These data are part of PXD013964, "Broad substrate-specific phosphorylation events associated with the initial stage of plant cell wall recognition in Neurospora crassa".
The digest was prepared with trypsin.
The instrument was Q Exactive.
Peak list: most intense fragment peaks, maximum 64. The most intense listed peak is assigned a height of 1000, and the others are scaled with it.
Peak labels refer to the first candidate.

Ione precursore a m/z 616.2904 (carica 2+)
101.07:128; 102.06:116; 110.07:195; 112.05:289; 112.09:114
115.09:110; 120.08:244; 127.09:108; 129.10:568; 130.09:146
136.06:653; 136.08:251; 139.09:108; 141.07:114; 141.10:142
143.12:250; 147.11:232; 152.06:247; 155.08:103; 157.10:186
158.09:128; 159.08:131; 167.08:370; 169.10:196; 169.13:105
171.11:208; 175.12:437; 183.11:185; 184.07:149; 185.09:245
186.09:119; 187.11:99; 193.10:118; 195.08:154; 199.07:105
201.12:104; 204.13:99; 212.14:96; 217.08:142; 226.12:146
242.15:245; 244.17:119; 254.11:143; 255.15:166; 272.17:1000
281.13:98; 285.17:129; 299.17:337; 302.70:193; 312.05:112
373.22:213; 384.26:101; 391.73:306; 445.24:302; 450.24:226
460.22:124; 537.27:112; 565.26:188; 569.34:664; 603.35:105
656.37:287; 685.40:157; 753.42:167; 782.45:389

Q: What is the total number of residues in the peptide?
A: A total of 11 residues.

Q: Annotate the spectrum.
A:
- 175.12: y1+
- 272.17: y2+
- 373.22: y3+
- 569.34: y5+
- 285.17: y5++
- 656.37: y6+
- 753.42: y7+
- 199.07: b2+
- 158.09: y1-NH3+
- 255.15: y2-NH3+
- 565.26: b6-H3PO4+
- 101.07: immonium Q
- 112.09: immonium R-NH3

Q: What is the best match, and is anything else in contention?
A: [-17.0265]-QSLS[+79.9663]PSPVTPR
Estimated confidence: 98%
Lower-ranked matches: none in contention

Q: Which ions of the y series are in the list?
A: y1, y2, y3, y5, y6 and y7.

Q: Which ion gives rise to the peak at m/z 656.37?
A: m/z 656.37: y6+, the last 6 residues (SPVTPR), charge 1+.

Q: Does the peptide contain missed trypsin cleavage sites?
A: No missed cleavages.

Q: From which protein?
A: Protein kinase domain-containing protein (stk-19, Q7S434), residues 644 to 654.